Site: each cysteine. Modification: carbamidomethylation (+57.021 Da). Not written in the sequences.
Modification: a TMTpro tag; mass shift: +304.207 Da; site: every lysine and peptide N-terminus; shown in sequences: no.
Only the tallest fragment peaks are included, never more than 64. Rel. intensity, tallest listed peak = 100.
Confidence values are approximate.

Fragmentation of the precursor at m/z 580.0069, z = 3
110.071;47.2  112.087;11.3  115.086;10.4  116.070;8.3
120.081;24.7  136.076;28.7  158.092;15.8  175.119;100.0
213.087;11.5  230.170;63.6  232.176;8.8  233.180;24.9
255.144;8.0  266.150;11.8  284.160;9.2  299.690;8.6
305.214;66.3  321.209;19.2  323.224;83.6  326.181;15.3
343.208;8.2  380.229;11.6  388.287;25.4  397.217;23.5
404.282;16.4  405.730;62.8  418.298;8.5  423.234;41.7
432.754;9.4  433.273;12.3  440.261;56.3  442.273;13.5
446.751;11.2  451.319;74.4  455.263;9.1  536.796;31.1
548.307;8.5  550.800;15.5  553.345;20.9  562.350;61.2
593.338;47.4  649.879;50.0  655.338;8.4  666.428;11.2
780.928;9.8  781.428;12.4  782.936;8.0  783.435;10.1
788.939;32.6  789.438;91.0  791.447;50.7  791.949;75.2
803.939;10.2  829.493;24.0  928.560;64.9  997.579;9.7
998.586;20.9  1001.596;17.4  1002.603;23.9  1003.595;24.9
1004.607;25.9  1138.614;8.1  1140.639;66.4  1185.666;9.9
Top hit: HRPDVYLLPPAR
Estimated probability: 0.99
Next best: nothing close
Mods: only the fixed ones | Formula: C74[13C]7H129N21[15N]2O19 | Theoretical neutral mass: 1737.0011 Da | Precursor mass error: -1.3 ppm | Explained intensity: 48% | Precursor neutral mass: 1736.999 Da | Peptide ends: one end was not made by the enzyme
Matched peaks:
110.071;47.2(immonium H)  112.087;11.3(immonium R-NH3)  115.086;10.4(unknown)  116.070;8.3(unknown)
120.081;24.7(unknown)  136.076;28.7(immonium Y)  158.092;15.8(y1-NH3)  175.119;100.0(y1)
213.087;11.5(int(PD))  230.170;63.6(unknown)  232.176;8.8(unknown)  233.180;24.9(unknown)
255.144;8.0(unknown)  266.150;11.8(int(PPA))  284.160;9.2(unknown)  299.690;8.6(b2²⁺)
305.214;66.3(tag ion)  321.209;19.2(unknown)  323.224;83.6(unknown)  326.181;15.3(y3-NH3)
343.208;8.2(y3)  380.229;11.6(unknown)  388.287;25.4(unknown)  397.217;23.5(b4-NH3²⁺)
404.282;16.4(unknown)  405.730;62.8(b4²⁺)  418.298;8.5(unknown)  423.234;41.7(y4-NH3)
432.754;9.4(unknown)  433.273;12.3(unknown)  440.261;56.3(y4)  442.273;13.5(b1)
446.751;11.2(b5-NH3²⁺)  451.319;74.4(unknown)  455.263;9.1(b5²⁺)  536.796;31.1(b6²⁺)
548.307;8.5(unknown)  550.800;15.5(unknown)  553.345;20.9(y5)  562.350;61.2(unknown)
593.338;47.4(b7²⁺)  649.879;50.0(b8²⁺)  655.338;8.4(unknown)  666.428;11.2(y6)
780.928;9.8(unknown)  781.428;12.4(unknown)  782.936;8.0(unknown)  783.435;10.1(unknown)
788.939;32.6(unknown)  789.438;91.0(unknown)  791.447;50.7(unknown)  791.949;75.2(unknown)
803.939;10.2(unknown)  829.493;24.0(y7)  928.560;64.9(y8)  997.579;9.7(unknown)
998.586;20.9(unknown)  1001.596;17.4(unknown)  1002.603;23.9(unknown)  1003.595;24.9(unknown)
1004.607;25.9(unknown)  1138.614;8.1(unknown)  1140.639;66.4(y10)  1185.666;9.9(b7)

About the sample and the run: Sample organism: Homo sapiens. Digestion protease: trypsin. Acquired on Orbitrap Exploris 480 with HCD.